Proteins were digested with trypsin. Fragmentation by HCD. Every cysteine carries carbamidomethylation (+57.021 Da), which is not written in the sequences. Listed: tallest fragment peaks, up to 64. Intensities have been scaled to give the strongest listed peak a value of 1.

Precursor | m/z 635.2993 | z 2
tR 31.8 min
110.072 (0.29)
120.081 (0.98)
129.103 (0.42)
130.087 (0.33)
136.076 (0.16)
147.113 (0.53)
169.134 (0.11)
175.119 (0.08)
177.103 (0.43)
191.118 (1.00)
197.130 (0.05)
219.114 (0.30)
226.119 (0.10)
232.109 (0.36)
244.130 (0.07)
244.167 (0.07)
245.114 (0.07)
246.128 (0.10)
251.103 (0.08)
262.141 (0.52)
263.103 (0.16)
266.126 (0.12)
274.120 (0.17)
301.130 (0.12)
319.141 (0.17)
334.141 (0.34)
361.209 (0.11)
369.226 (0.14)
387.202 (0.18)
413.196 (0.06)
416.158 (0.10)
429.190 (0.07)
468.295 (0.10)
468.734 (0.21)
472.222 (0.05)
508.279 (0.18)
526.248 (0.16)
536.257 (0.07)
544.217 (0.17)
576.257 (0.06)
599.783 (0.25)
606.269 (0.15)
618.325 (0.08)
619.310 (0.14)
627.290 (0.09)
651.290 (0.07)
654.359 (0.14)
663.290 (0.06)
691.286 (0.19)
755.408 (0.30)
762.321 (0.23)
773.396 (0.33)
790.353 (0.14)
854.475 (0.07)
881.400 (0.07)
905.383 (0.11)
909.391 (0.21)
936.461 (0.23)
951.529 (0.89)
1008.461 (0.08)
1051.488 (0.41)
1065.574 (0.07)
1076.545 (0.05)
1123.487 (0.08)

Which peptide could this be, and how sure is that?
1) AFDYHQFVDK: confident

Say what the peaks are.
H immonium 110.072, F immonium 120.081, y1-H2O 129.103, y1-NH3 130.087, Y immonium 136.076, y1 147.113, a2 191.118, b2 219.114, y2-H2O 244.130, y2-NH3 245.114, y2 262.141, int(FD) 263.103, int(HQ) 266.126, int(YH) 301.130, b3 334.141, y3 361.209, y6++ 387.202, int(HQF) 413.196, int(DYH) 416.158, int(YHQ) 429.190, y7++ 468.734, y4 508.279, y8++ 526.248, int(DYHQ) 544.217, int(YHQF) 576.257, y9++ 599.783, y5-H2O 618.325, y5-NH3 619.310, b6 762.321, y6 773.396, a7 881.400, b7 909.391, y7 936.461, b8 1008.461, y8 1051.488, b9 1123.487

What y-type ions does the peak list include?
y1, y2, y3, y4, y6, y7, y8 and y9.

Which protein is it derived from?
Apolipoprotein B-100 (Apob, E9Q414), residues 2428 to 2437.